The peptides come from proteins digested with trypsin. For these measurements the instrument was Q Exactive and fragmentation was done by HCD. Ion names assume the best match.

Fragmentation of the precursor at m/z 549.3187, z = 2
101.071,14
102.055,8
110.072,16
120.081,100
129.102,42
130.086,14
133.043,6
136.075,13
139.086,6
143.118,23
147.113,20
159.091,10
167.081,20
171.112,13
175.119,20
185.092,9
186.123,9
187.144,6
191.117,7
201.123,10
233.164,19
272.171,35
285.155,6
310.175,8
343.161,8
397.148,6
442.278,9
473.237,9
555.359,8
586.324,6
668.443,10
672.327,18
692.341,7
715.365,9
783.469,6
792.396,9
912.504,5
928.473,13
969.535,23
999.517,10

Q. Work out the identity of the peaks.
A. y1 +R = 175.119; y4 +GPL = 442.278; y5 +L = 555.359; y6 +I = 668.443; y7 +D = 783.469; y8 +E = 912.504; y9 +G = 969.535; b2 +KG = 186.123; imm(E) = 102.055

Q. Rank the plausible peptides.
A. KGEDILGPLR
Confidence: 0.99
Looks chimeric with: VANVELYYK, charge 2, m/z 549.80; its peaks: y1 = 147.113; b2 = 171.112; b3 = 285.155; y2 = 310.175; y3 = 473.237; y4 = 586.324; y5 = 715.365; y7 = 928.473; y8 = 999.517